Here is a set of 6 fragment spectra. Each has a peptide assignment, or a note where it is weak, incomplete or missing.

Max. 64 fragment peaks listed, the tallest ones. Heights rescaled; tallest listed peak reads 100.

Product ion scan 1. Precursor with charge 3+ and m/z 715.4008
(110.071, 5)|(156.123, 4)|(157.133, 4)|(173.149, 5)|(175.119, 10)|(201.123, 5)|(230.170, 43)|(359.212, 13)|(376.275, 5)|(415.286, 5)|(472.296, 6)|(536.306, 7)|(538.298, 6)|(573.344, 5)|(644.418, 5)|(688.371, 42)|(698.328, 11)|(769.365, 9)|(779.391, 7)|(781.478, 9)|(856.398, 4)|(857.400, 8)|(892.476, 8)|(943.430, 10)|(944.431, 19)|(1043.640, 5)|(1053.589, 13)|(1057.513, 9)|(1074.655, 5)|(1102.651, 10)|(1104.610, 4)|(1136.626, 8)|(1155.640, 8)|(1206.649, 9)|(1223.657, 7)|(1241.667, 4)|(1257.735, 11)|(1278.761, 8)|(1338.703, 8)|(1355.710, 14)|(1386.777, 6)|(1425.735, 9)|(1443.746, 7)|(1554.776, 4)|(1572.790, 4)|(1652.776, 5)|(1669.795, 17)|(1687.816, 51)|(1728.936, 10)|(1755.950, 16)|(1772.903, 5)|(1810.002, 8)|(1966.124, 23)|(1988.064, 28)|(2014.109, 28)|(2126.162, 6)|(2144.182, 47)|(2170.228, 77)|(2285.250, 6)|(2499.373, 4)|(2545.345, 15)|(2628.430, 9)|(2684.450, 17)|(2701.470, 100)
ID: (tmt)-WGK(tmt)VNVDEVGGEALGR, 45%; or something else, 55%
Fragment matches:
| m/z | ion |
|---|---|
| 175.119 | y_1 |
| 1043.640 | b_5 |
| 1257.735 | b_7 |
| 1386.777 | b_8 |
| 1728.936 | b_12 |
| 2144.182 | precursor |
| 230.170 | intact tag |

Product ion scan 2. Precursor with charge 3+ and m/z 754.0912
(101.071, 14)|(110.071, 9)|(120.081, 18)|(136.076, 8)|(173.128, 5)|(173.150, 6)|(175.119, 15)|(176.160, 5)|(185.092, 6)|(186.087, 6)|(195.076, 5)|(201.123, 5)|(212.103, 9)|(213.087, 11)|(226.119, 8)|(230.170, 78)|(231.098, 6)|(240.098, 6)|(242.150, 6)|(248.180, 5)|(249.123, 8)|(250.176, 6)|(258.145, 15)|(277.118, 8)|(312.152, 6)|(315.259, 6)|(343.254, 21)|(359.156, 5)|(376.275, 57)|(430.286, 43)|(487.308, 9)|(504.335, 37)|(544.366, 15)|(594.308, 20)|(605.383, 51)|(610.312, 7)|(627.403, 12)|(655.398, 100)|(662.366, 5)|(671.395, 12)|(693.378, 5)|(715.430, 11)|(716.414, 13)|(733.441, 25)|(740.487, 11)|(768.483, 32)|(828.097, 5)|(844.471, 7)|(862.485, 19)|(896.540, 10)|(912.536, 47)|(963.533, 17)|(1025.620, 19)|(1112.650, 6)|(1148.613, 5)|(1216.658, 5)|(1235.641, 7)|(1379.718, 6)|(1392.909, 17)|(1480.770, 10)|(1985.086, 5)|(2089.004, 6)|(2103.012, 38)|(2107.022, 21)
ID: not identified

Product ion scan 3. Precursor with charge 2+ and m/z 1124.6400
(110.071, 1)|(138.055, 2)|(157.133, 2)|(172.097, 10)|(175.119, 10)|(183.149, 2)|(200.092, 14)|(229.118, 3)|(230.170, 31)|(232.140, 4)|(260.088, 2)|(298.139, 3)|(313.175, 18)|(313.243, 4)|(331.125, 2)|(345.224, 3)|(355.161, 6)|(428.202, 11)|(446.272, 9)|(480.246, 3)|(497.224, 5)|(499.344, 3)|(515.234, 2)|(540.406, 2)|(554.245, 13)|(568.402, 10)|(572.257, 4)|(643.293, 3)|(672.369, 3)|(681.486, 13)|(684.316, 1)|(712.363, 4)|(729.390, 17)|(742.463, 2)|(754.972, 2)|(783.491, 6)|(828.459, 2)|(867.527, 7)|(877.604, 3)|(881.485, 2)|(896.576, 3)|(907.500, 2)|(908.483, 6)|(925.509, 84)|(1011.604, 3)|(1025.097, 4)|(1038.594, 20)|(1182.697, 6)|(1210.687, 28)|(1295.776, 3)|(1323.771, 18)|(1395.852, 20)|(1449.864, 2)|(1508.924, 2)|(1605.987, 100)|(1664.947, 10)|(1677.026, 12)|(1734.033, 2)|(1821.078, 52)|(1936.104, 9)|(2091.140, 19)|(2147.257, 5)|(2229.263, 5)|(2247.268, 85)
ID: (tmt)-VLDSGAPIK(succ)IPVGPETLGR, 90%
Fragment matches:
| m/z | ion |
|---|---|
| 175.119 | y_1 |
| 232.140 | y_2 |
| 345.224 | y_3 |
| 446.272 | y_4 |
| 672.369 | y_6 |
| 729.390 | y_7 |
| 828.459 | y_8 |
| 925.509 | y_9 |
| 1038.594 | y_10 |
| 1210.687 | b_9 |
| 1323.771 | b_10 |
| 712.363 | y_7-NH3 |
| 907.500 | y_9-H2O |
| 908.483 | y_9-NH3 |
| 1182.697 | a_9 |
| 1295.776 | a_10 |
| 260.088 | DSG internal |
| 331.125 | DSGA internal |
| 480.246 | PVGPE internal |
| 230.170 | intact tag |

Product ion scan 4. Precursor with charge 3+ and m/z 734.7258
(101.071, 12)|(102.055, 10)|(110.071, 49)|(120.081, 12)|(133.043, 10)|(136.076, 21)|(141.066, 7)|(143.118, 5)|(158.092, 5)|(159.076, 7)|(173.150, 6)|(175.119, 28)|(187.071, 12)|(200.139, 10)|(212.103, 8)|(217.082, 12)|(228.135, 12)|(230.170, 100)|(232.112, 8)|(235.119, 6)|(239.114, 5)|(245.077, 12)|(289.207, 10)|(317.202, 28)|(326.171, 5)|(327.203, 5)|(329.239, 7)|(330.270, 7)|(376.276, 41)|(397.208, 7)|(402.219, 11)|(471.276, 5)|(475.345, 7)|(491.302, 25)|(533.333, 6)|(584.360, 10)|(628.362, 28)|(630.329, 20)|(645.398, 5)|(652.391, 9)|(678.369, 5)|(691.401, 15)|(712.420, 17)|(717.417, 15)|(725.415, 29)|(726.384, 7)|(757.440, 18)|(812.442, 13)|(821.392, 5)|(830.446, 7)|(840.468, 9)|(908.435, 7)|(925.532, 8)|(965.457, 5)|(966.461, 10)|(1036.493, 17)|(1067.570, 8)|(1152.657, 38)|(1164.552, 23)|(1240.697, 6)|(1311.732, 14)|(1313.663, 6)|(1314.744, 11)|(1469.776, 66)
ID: (tmt)-VYWDN(deam)GAQIISPHDK(tmt), 98%
Fragment matches:
| m/z | ion |
|---|---|
| 376.276 | y_1 |
| 491.302 | y_2 |
| 628.362 | y_3 |
| 725.415 | y_4 |
| 812.442 | y_5 |
| 925.532 | y_6 |
| 329.239 | b_1 |
| 908.435 | b_5 |
| 965.457 | b_6 |
| 1036.493 | b_7 |
| 1164.552 | b_8 |
| 101.071 | Q immonium |
| 110.071 | H immonium |
| 136.076 | Y immonium |
| 230.170 | intact tag |

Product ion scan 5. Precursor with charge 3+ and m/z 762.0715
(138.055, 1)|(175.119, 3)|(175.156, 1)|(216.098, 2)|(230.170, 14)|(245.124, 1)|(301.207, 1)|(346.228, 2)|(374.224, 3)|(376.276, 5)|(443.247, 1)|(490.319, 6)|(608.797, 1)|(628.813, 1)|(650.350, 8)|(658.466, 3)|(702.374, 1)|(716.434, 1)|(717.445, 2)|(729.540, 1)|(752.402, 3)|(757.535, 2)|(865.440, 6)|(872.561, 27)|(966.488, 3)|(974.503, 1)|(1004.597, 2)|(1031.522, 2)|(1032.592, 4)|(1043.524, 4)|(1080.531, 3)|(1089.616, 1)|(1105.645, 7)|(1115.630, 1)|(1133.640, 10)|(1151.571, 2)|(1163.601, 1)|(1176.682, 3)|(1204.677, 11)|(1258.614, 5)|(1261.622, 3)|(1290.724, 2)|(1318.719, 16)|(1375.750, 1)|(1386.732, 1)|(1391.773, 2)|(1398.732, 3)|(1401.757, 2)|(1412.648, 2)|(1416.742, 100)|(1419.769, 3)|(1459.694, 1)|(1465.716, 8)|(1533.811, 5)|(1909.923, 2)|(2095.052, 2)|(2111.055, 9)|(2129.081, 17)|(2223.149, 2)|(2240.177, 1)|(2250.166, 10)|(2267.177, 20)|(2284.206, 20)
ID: (tmt)-AK(tmt)VDC(cam)TANTNTC(cam)NK(tmt), 99%
Fragment matches:
| m/z | ion |
|---|---|
| 376.276 | y_1 |
| 490.319 | y_2 |
| 650.350 | y_3 |
| 865.440 | y_5 |
| 966.488 | y_6 |
| 1080.531 | y_7 |
| 1151.571 | y_8 |
| 1412.648 | y_10 |
| 301.207 | b_1 |
| 658.466 | b_2 |
| 757.535 | b_3 |
| 872.561 | b_4 |
| 1032.592 | b_5 |
| 1133.640 | b_6 |
| 1204.677 | b_7 |
| 1318.719 | b_8 |
| 1419.769 | b_9 |
| 1533.811 | b_10 |
| 1115.630 | b_6-H2O |
| 1401.757 | b_9-H2O |
| 729.540 | a_3 |
| 1004.597 | a_5 |
| 1105.645 | a_6 |
| 1176.682 | a_7 |
| 1290.724 | a_8 |
| 1391.773 | a_9 |
| 2284.206 | precursor |
| 230.170 | intact tag |

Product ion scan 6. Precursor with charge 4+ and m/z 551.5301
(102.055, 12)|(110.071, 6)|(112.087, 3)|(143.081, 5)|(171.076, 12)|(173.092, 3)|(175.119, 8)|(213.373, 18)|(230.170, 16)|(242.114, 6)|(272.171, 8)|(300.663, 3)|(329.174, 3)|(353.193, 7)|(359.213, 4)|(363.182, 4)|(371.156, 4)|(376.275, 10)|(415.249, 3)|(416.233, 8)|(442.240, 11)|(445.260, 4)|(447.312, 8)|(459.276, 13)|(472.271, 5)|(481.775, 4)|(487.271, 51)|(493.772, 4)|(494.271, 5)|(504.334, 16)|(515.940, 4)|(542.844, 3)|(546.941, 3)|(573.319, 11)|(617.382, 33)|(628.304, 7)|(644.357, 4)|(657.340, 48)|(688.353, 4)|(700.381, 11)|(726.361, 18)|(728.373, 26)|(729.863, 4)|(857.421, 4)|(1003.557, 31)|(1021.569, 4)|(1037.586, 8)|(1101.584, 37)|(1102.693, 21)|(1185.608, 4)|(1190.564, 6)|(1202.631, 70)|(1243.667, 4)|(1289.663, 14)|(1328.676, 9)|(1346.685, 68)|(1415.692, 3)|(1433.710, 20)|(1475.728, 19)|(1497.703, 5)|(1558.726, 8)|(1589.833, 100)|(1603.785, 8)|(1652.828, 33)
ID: (tmt)-EGAP(ox)GAEGSP(ox)GRDGSP(ox)GAK(tmt), 75%; or something else, 25%
Fragment matches:
| m/z | ion |
|---|---|
| 376.275 | y_1 |
| 447.312 | y_2 |
| 504.334 | y_3 |
| 617.382 | y_4 |
| 1202.631 | y_10 |
| 1289.663 | y_11 |
| 1346.685 | y_12 |
| 1475.728 | y_13 |
| 1603.785 | y_15 |
| 359.213 | b_1 |
| 416.233 | b_2 |
| 487.271 | b_3 |
| 657.340 | b_5 |
| 728.373 | b_6 |
| 857.421 | b_7 |
| 1185.608 | y_10-NH3 |
| 1328.676 | y_12-H2O |
| 459.276 | a_3 |
| 700.381 | a_6 |
| 143.081 | P(ox)G-CO internal |
| 171.076 | P(ox)G internal |
| 242.114 | GAP(ox) internal |
| 371.156 | P(ox)GAE internal |
| 102.055 | E immonium |
| 112.087 | R-NH3 immonium |
| 230.170 | intact tag |

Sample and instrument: Species: Homo sapiens. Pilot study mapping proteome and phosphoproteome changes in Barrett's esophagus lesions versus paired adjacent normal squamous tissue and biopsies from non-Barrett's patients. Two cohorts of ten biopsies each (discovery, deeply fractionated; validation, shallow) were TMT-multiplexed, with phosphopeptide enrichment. Proteins were subjected to digestion with trypsin. Analysis was carried out on Q Exactive HF-X. Processing: isotope clusters collapsed and converted to charge 1; other peaks left as measured.